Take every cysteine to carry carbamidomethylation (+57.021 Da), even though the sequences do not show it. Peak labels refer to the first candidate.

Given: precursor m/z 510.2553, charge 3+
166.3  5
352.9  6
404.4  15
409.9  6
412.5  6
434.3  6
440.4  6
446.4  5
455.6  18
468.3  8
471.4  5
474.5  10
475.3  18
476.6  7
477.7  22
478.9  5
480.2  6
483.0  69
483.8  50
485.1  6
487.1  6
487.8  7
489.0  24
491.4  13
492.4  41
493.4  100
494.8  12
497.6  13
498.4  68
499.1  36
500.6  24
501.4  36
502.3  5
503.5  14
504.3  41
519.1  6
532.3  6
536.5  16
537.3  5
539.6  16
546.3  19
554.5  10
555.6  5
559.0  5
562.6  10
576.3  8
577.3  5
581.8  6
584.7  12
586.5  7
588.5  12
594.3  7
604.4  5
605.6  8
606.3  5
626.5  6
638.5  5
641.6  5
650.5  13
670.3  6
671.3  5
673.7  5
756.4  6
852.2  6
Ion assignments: 492.4 = b(9)^2, 504.3 = precursor-18^3, 546.3 = y(6), 475.3 = y(5), 404.4 = y(4) or y(8)^2, 650.5 = y(13)^2, 554.5 = b(11)-18^2, 576.3 = b(5)-18, 468.3 = y(10)^2, 594.3 = b(5), 586.5 = y(12)^2
Proposed sequence: QTQVHGANM[Oxidation]AAVSAK (0.98)
Mods: oxidation on M9
Elemental formula: C62H105N21O22S
Calculated monoisotopic mass: 1527.7464 Da
Explained intensity: 20%
Bond coverage: 5 of 14
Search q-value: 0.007
Measured neutral mass: 1527.744 Da
Order not shown by the fragments: Q1-T2, V4-H5, G6-M9, A11-K15

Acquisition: The sample comes from Magallana gigas. Sample details: material: gill mitochondria; extract: phosphoprotein-enriched mitochondrial proteins. Protease used: trypsin. Fragment m/z values are accurate only to about 0.5.